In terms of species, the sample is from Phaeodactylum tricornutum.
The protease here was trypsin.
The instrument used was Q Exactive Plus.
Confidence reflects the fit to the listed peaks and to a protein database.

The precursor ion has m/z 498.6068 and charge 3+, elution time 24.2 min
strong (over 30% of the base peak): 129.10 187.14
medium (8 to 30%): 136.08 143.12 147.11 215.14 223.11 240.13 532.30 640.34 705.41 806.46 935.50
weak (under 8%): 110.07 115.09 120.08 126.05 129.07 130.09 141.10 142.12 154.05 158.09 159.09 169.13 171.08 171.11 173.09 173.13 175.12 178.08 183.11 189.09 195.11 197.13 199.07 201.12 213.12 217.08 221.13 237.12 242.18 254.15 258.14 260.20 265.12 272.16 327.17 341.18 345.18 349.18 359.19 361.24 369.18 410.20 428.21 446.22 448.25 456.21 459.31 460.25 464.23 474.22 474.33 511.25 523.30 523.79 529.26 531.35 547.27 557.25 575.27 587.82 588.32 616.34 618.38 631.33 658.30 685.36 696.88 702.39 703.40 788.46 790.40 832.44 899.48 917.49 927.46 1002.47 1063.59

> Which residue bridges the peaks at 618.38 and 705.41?
Observed difference: 87.03. Matching residue: serine (S). Residue mass: 87.03.

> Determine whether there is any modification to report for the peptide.
No.

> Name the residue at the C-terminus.
Lysine, K.

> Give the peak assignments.
y1+ 147.11
y2+ 260.20
y3+ 361.24
y4+ 474.33
y5+ 531.35
y6+ 618.38
y7+ 705.41
y8+ 806.46
y9+ 935.50
y10+ 1063.59
y10++ 532.30
y12++ 640.34
y13++ 696.88
b2+ 215.14
y1-H2O+ 129.10
y1-NH3+ 130.09
y2-H2O+ 242.18
y9-H2O+ 917.49
y10-H2O++ 523.30
y10-NH3++ 523.79
y11-H2O++ 587.82
y12-H2O++ 631.33
b2-H2O+ 197.13
b10-H2O+ 1002.47
a2+ 187.14
int GL-CO 143.12
int TS-H2O 171.08
int GL 171.11
int LS-CO 173.13
int LS-H2O 183.11
int TS 189.09
int SE-H2O 199.07
int LS 201.12
int SE 217.08
int EK-H2O 240.13
int GLT-H2O 254.15
int EK 258.14
int GLT 272.16
int SEK-H2O 327.17
int KET-H2O 341.18
int SEK 345.18
int KET 359.19
int KETS 446.22
int SEKE 474.22
y11-H2O++ iso1 588.32

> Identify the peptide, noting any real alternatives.
TLSEKETSSGLTLK (very strong, 99%)

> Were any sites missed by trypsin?
1 in total, after K5.

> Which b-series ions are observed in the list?
b2.

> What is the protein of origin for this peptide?
Uncharacterized protein (PTTT1_LOCUS32758, A0A8J9SCQ9), residues 78 to 91.

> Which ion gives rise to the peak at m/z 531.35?
At m/z 531.35 the ion is y5+, which denotes the last 5 residues (GLTLK), charge 1+.